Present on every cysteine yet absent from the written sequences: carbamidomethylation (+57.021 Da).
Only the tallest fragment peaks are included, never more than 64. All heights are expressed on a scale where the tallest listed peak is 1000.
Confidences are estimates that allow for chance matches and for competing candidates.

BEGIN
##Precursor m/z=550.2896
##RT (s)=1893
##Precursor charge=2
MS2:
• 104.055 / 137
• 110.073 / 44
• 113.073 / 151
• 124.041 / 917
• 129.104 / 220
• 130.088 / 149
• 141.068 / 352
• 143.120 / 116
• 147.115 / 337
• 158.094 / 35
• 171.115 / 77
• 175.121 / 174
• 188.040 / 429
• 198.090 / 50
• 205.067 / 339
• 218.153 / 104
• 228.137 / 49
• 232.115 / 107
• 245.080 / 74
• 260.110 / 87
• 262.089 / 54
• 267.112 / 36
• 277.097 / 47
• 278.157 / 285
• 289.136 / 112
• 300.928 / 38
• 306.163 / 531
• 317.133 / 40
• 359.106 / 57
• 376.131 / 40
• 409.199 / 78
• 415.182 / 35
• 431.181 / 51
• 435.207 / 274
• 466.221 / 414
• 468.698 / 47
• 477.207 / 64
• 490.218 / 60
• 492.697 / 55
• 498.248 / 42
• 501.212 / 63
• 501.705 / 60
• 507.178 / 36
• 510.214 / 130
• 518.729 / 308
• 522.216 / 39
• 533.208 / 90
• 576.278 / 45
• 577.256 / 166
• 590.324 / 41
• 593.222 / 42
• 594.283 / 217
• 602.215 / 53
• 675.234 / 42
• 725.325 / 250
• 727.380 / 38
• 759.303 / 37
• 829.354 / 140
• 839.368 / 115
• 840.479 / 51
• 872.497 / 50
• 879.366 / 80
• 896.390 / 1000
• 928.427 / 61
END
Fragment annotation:
mz,ion
147.115,y1 +K
218.153,y2 +A
590.324,y6
727.380,y7 +H
260.110,b2 +CV
129.104,y1-H2O
130.088,y1-NH3
232.115,a2
110.073,imm. H
Top hit: CVLHSIGDAK
Assignment confidence: strong
Precursor mass error: +14.1 ppm | Backbone bonds with an ion: 5 of 9 | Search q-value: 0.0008 | Order not fixed by the main ion series: C1-V2, S5-D8
Looks chimeric with: GM[+15.9949]GNMQGMMK, charge 2, m/z 550.73; its peaks: b2 205.067, b3 262.089, y2 278.157, b4 376.131, y3 409.199, y4 466.221, b5 507.178, y5 594.283, y6 725.325, y7 839.368, y8 896.390

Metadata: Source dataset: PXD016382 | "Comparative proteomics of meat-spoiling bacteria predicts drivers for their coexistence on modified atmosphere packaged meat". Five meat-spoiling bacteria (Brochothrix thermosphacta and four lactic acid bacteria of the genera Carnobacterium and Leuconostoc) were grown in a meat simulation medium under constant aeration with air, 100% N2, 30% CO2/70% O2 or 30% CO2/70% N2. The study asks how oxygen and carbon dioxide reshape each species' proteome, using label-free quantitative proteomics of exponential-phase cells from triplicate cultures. Conditions of this sample: material: bacterial cells; medium: meat simulation medium; time: exponential growth phase. Digestion enzyme: trypsin. Instrument and fragmentation method: Q Exactive HF-X, HCD.